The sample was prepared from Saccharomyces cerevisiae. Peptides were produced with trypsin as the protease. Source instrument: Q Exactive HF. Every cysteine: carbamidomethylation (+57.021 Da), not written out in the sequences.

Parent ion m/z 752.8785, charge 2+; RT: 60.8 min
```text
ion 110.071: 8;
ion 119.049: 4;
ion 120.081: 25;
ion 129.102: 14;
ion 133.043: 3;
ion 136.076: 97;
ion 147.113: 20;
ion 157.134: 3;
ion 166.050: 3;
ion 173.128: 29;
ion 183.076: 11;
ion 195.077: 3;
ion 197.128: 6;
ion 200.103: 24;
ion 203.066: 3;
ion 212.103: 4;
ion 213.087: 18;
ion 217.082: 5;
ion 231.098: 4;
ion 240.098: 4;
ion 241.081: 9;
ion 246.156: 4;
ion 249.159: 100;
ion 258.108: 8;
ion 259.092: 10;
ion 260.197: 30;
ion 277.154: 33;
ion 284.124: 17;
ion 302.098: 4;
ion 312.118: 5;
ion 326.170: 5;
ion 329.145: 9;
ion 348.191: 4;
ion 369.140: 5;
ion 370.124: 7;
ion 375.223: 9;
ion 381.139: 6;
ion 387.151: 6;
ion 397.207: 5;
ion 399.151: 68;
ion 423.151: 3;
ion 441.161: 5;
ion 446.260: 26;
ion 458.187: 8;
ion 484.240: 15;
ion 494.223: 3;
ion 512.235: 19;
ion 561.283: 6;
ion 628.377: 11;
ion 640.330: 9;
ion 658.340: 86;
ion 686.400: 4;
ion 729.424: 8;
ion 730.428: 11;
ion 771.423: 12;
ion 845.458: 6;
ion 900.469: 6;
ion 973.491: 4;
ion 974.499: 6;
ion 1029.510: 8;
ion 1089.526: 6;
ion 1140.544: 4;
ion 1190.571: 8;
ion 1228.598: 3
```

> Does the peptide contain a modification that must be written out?
No modification to report.

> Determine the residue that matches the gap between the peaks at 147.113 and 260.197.
Gap of 113.084 observed, consistent with residue mass 113.084 for leucine or isoleucine (L/I).

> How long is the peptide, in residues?
Residues: 13.

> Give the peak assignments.
147.113 = y1 | 260.197 = y2 | 375.223 = y3 | 446.260 = y4 | 561.283 = y5 | 658.340 = y6 | 771.423 = y7 | 900.469 = y8 | 1029.510 = y9 | 1228.598 = y11 | 277.154 = b2 | 348.191 = b3 | 129.102 = y1-H2O | 640.330 = y6-H2O | 1140.544 = y10-NH3 | 249.159 = a2 | 200.103 = int AQ | 213.087 = int PD | 231.098 = int EE-CO | 240.098 = int QE-H2O | 241.081 = int EE-H2O | 258.108 = int QE | 259.092 = int EE | 284.124 = int PDA | 302.098 = int DAD | 326.170 = int IPD | 329.145 = int AQE | 369.140 = int QEE-H2O | 387.151 = int QEE | 397.207 = int IPDA | 399.151 = int PDAD | 458.187 = int AQEE | 512.235 = int PDADL | 136.076 = imm. Y

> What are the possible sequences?
YIAQEEIPDADLK
Probability correct: 99%

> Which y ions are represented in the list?
y1, y2, y3, y4, y5, y6, y7, y8, y9 and y11.